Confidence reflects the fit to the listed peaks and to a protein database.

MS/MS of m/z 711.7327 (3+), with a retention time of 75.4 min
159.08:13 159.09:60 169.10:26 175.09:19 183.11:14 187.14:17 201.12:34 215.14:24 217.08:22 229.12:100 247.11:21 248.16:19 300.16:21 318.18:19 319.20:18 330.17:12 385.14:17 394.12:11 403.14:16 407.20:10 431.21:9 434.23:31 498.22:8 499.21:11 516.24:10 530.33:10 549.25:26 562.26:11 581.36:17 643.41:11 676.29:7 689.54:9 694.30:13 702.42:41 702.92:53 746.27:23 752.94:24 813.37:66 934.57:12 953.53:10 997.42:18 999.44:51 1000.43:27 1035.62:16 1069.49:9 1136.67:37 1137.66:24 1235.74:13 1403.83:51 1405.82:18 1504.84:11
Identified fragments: [(318.18, "y3"), (530.33, "y5"), (643.41, "y6"), (934.57, "y8"), (1035.62, "y9"), (1136.67, "y10"), (1235.74, "y11"), (1403.83, "y13"), (702.42, "y13^2"), (752.94, "y14^2"), (229.12, "b2"), (300.16, "b3"), (516.24, "b5"), (498.22, "b5-H2O"), (201.12, "a2"), (330.17, "SEL internal"), (403.14, "DASE internal"), (702.92, "y13^2 13C")]
Plausible peptides:
1. IDASELTPAVTTYKLVINGK, secure
Mods: none | Error: +1.6 ppm | Intensity explained: 42% | Backbone bonds with an ion: 12 of 19 | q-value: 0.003 | Protein match: Immunoglobulin G-binding protein G (spg, P06654) | Organism: Streptococcus sp. | Measured neutral mass: 2132.176 Da | Termini: one end was not made by the enzyme | Order not fixed by the main ion series: I1-D2, S4-E5, P8-A9, Y13-K14, V16-I17, N18-K20

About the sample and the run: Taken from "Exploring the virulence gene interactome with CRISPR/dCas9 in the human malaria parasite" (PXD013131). In terms of species, the sample is from Plasmodium falciparum 3D7. Recorded for this sample: strain: 3D7. The proteins had been digested by trypsin. Fragment spectra were generated by HCD and measured on Q Exactive HF-X.